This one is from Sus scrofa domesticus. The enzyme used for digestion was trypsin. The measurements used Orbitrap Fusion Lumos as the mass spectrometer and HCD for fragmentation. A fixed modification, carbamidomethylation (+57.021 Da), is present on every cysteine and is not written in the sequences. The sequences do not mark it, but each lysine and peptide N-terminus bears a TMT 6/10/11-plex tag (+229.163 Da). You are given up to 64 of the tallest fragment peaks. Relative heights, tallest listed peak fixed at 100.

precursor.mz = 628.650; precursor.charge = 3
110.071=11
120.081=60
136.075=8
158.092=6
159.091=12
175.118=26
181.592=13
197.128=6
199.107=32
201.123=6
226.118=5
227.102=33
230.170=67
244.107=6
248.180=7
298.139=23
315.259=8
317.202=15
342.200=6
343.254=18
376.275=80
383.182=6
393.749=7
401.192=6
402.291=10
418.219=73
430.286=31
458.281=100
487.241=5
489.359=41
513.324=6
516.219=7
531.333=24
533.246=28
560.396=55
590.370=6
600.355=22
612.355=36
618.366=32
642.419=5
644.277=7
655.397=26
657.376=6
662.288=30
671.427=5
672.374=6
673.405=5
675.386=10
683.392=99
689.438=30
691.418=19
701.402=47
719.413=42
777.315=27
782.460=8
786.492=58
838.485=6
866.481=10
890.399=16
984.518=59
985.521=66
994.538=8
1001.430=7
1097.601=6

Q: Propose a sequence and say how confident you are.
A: SITSTFQIDEDGWR
Match confidence: 99%
Close rivals: n/a

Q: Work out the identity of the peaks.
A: immonium F (120.081), y1-17 (158.092), immonium W (159.091), y1 (175.118), intact tag (230.170), b1 (317.202), y3-17 (401.192), a2 (402.291), y3 (418.219), b2 (430.286), b3-18 (513.324), y4-17 (516.219), b3 (531.333), y4 (533.246), a4 (590.370), b4-18 (600.355), b4 (618.366), y5-18 (644.277), y5 (662.288), a5 (691.418), b5-18 (701.402), b5 (719.413), y6 (777.315), a6 (838.485), b6 (866.481), y7 (890.399), b7 (994.538), y8-17 (1001.430)